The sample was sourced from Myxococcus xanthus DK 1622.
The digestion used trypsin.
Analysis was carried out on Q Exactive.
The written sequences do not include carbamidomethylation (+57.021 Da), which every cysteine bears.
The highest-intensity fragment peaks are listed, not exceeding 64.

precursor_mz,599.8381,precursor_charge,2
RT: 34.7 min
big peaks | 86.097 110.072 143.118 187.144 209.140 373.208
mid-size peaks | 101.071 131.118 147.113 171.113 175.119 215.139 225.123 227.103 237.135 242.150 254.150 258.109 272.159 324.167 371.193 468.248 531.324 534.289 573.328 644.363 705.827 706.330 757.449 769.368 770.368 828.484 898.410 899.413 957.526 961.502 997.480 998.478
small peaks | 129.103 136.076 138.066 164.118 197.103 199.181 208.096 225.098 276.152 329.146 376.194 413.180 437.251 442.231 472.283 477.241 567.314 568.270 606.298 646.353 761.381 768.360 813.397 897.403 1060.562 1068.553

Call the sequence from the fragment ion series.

The precursor at m/z 599.8381 with charge 2+ has a neutral mass of 1197.662 Da.

The y-ion series, read from the C-terminus, with a start of 19.018 (water plus a proton):
y1 147.113: +128.095 = K
y2 276.152: +129.039 = E
y3 373.208: +97.056 = P
y4 472.283: +99.075 = V
y5 573.328: +101.045 = T
y6 644.363: +71.035 = A
y7 757.449: +113.086 = L/I
y8 828.484: +71.035 = A
y9 957.526: +129.042 = E
End of the y ladder to MH+: 241.14 = a gap that could be L/I + Q

b ladder as read from the N-terminus, with a proton (1.007) as the base:
b2 242.150: +241.143 = a gap that could be L/I + Q
b3 371.193: +129.043 = E
b4 442.231: +71.038 = A

These singly charged ions give only part of the sequence: [241.143 Da]EALATVPEK. Each L may be isoleucine.

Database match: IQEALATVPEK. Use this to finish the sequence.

The gap of 241.143 is IQ, calculated 241.143.
Whole peptide: calculated 1197.661 Da, measured 1197.662.

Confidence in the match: 99%
Fragment annotation:
* 86.097 = immonium L/I
* 101.071 = immonium Q
* 129.103 = y_1-18
* 147.113 = y_1
* 225.123 = b_2-17
* 242.150 = b_2
* 276.152 = y_2
* 329.146 = internal-QEA
* 371.193 = b_3
* 373.208 = y_3
* 442.231 = b_4
* 472.283 = y_4
* 534.289 = y_10-18^2+
* 573.328 = y_5
* 644.363 = y_6
* 757.449 = y_7
* 828.484 = y_8
* 957.526 = y_9
* 1068.553 = y_10-17
Apparently also in the isolation window: GITISTSHVEYQTSNR (3+, m/z 598.30): b_2 171.113, y_1 175.119, b_3 272.159, y_3 376.194, y_4 477.241, y_6 768.360, y_7 897.403